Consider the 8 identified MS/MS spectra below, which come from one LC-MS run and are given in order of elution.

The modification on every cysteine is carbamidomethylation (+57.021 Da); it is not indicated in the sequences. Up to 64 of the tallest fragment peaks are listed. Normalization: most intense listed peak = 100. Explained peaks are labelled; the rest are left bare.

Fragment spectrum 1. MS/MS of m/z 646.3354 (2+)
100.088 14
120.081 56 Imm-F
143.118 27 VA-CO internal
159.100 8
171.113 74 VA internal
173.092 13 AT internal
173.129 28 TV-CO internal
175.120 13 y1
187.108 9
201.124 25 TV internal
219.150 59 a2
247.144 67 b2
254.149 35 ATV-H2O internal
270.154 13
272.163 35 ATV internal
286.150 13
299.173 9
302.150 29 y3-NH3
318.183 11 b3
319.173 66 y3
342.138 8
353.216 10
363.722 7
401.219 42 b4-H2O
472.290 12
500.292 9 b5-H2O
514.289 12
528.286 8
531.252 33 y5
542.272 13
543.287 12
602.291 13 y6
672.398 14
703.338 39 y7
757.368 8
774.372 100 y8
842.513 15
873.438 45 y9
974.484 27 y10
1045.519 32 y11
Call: VFATVATAPDGSR
How sure: firm, 99%
PTMs: none
Cleavages seen: 9 of 12

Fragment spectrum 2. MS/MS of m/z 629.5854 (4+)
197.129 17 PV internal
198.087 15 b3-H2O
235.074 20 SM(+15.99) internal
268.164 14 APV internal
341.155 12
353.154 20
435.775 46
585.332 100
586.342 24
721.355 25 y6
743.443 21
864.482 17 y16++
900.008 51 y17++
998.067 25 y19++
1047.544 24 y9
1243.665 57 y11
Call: GSASM(+15.99)APVAGVTVKPVPTKPYEGQK
How sure: good, 90%
PTMs: oxidation on M5
Cleavages seen: 6 of 24

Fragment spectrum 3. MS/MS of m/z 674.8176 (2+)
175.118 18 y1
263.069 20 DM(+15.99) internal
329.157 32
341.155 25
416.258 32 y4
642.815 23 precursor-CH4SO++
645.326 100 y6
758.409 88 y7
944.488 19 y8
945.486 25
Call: AADM(+15.99)WLNDAAVR
How sure: good, 90%
PTMs: oxidation on M4
Cleavages seen: 5 of 11

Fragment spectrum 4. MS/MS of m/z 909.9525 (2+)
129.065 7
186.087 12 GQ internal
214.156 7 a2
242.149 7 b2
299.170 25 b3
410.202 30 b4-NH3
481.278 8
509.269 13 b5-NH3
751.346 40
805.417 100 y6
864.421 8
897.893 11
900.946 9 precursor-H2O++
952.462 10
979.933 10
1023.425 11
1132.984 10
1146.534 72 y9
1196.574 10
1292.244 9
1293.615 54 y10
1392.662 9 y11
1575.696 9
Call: QLGQVFPEDPYEQLR
How sure: good, 90%
PTMs: none
Cleavages seen: 6 of 14

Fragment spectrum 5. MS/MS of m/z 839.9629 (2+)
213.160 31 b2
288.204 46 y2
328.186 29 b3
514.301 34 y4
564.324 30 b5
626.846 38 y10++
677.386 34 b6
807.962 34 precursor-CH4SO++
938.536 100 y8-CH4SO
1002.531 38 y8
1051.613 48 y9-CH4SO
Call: VLDVHLM(+15.99)IVEPELR
How sure: firm, 99%
PTMs: oxidation on M7
Cleavages seen: 7 of 13

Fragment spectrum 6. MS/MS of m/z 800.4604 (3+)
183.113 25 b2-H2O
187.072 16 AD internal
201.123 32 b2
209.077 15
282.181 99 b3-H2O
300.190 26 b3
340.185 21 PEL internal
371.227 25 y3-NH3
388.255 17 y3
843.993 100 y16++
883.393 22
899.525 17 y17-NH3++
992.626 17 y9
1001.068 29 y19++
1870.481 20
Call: VTVVADQPELAQGVHALLVAQLK
How sure: good, 90%
PTMs: none
Cleavages seen: 6 of 22

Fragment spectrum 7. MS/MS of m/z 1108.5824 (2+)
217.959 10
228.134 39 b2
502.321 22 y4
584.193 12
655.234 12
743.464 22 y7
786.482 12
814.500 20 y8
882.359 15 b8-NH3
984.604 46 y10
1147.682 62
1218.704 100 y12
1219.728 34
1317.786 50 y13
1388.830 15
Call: VQQDNDQAVAYGLAGALLLEK
How sure: good, 90%
PTMs: none
Cleavages seen: 7 of 20

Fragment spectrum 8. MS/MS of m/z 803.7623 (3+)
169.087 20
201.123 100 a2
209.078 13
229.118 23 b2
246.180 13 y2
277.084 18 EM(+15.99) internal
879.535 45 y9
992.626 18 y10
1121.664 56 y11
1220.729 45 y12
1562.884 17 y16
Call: DIEM(+15.99)SAALAEAAVELAAAHAVLVK
How sure: good, 90%
PTMs: oxidation on M4
Cleavages seen: 7 of 23

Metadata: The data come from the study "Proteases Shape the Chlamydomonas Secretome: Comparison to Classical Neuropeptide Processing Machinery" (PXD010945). The material is from Chlamydomonas reinhardtii. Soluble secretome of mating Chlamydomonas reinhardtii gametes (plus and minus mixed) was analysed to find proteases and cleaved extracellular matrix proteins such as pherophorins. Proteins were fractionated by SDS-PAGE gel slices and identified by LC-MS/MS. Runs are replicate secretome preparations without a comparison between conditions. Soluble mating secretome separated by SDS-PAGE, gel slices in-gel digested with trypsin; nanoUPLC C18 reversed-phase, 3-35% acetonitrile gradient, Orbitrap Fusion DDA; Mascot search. Sample conditions: material: soluble secretome of mating gametes; extract: SDS-PAGE gel slice, tryptic digest. Digestion enzyme: trypsin. Spectrometer: Orbitrap Fusion.